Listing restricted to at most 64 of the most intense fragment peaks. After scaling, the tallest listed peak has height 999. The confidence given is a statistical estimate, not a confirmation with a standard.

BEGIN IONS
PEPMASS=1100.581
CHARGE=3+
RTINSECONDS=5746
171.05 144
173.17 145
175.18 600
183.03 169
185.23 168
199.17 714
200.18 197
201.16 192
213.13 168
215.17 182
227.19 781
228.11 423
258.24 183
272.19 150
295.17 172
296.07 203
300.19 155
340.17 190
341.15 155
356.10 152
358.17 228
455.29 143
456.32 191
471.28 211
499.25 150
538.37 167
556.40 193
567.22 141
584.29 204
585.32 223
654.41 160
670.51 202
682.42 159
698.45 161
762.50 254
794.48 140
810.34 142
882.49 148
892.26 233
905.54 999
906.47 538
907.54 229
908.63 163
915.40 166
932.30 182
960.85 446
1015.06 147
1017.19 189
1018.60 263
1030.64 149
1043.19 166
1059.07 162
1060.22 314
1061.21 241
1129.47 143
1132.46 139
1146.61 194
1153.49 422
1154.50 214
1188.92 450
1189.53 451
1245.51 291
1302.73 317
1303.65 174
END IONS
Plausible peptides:
  ILLEDLNIAWAQHHSGQQVQLPAGGTSFLR (0.90)
Mods: none; Chemical formula: C148H231N43O43; Bonds covered: 12 of 29; Neutral mass: 3298.721 Da; Order not shown by the fragments: L3-D5, L6-N7, A11-Q12, H14-V19, P22-L29
Labelled peaks: y1 (175.18), a2 (199.17), b2 (227.19), a5 (556.40), b5 (584.29), b7-NH3 (794.48), y17(2+) (892.26), y9 (905.54), y9 isotope (906.47), y18(2+) (960.85), y10 (1018.60), y20(2+) (1060.22), y11 (1146.61), y21(2+) (1153.49), y22(2+) (1188.92), y23(2+) (1245.51)

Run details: Species: Mycolicibacterium smegmatis. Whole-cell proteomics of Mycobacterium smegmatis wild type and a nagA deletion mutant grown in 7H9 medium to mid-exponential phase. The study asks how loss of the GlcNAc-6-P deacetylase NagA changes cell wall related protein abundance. Conditions of this sample: material: whole cells; medium: Middlebrook 7H9; time: mid-exponential phase (OD600 0.8); genotype: wild type. Protease used: trypsin. MS/MS acquired on Orbitrap Fusion. Fragment tolerance: 0.5 m/z.